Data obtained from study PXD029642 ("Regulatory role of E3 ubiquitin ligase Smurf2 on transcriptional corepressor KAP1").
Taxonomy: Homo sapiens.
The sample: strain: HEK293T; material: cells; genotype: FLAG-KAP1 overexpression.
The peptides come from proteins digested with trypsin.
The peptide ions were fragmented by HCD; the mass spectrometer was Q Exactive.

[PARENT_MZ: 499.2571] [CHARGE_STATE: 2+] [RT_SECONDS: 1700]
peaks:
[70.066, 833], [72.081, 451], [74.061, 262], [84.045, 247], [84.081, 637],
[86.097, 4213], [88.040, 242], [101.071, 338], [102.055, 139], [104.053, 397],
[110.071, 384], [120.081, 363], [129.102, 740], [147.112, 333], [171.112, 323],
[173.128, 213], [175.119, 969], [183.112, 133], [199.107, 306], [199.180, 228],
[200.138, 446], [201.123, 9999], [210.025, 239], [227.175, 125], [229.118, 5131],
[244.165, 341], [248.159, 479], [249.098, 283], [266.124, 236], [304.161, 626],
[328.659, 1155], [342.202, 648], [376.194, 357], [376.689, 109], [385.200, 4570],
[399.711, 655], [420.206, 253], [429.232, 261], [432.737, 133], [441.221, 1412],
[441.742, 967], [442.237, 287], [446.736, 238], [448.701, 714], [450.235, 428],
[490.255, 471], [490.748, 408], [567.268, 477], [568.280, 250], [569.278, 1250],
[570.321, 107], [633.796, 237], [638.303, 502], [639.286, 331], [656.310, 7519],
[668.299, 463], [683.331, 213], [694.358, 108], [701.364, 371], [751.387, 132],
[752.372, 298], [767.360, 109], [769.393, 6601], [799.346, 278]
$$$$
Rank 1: DILSQHER (confident)
Calculated mass: 996.4989 Da; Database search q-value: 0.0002; Residues the ladder does not order: none
Peaks accounted for:
201.123: a2
656.310: y5
769.393: y6
229.118: b2
385.200: y6++
86.097: L/I immonium
441.221: y3
569.278: y4
328.659: y5++
175.119: y1
441.742: y7++
342.202: b3
304.161: y2
638.303: y5-H2O
490.255: precursor-H2O++
490.748: precursor-NH3++
110.071: H immonium
376.194: y6-H2O++
101.071: Q immonium
639.286: y5-NH3
752.372: y6-NH3
429.232: b4
84.045: E-H2O immonium
88.040: a1
266.124: QH internal
199.180: IL-CO internal
102.055: E immonium
432.737: y7-H2O++
751.387: y6-H2O
227.175: IL internal
376.689: y6-NH3++
694.358: b6